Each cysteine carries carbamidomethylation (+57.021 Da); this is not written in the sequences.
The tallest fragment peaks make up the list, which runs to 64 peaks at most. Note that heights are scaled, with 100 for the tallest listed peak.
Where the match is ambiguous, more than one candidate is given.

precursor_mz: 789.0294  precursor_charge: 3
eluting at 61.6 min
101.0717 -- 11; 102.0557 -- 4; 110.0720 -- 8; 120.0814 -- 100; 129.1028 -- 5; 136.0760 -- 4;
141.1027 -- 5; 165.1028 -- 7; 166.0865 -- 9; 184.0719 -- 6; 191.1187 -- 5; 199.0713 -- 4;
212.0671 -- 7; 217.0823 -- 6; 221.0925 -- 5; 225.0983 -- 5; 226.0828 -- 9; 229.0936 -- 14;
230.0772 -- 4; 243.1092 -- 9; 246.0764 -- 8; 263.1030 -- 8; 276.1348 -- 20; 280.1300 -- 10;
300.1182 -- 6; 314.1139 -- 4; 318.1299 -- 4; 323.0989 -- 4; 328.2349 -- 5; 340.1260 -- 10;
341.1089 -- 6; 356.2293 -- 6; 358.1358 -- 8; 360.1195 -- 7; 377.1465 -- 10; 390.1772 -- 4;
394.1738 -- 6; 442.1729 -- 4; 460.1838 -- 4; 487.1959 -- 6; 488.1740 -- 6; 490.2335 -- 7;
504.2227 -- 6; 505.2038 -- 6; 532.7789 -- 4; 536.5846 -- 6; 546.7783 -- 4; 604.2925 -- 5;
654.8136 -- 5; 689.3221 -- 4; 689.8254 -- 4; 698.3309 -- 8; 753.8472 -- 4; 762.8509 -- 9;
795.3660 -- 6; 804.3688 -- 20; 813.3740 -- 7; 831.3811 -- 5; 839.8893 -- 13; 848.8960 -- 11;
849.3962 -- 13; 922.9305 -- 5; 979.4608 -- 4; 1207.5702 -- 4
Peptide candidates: {"K(gg)LNQEHDIDTSETAFQNNF": "99%"}
Elemental formula: C100H149N29O38
Theoretical neutral mass: 2364.0618 Da
Precursor error: +1.9 ppm
Share of listed intensity explained: 71%
Backbone bonds with an ion: 12 of 18
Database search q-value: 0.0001
From protein: Intraflagellar transport protein 52 homolog (IFT52, Q9Y366)
Location: 419-437
Taxon: Homo sapiens
Order taken from the database: K1-L2, N3-D7, F15-Q16
Identified fragments:
101.07,imm. Q
102.06,imm. E
110.07,imm. H
120.08,imm. F
166.09,y(1)+
199.07,DT-H2O internal
217.08,DT internal
229.09,NN internal
243.11,NQ internal
263.10,y(2)-NH3+
276.13,FQ internal
280.13,y(2)+
300.12,TSE-H2O internal
318.13,TSE internal
328.23,a(2)+
356.23,b(2)+
377.15,y(3)-NH3+
390.18,FQN internal
394.17,y(3)+
490.23,b(7)++
504.22,y(4)-H2O+
505.20,y(4)-NH3+
546.78,b(8)++
604.29,b(9)++
654.81,b(10)++
689.32,b(11)-H2O++
689.83,b(11)-H2O++ iso1
698.33,b(11)++
753.85,b(12)-H2O++
762.85,b(12)++
804.37,b(13)-H2O++
813.37,b(13)++
839.89,b(14)-H2O++
848.90,b(14)++
849.40,b(14)++ iso1
979.46,b(7)+
1207.57,b(9)+

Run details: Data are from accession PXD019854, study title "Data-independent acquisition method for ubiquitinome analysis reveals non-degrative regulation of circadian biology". Source organism: Homo sapiens. Recorded for this sample: strain: U2OS; material: cells; treatment: MG132 (proteasome inhibitor); dose: 10 µM; time: 4 h; medium: DMEM with 10% fetal bovine serum; extract: diGly (K-ε-GG) antibody enrichment; fraction: pool P2. Digestion: trypsin. Instrument: Q Exactive (fragmentation by HCD).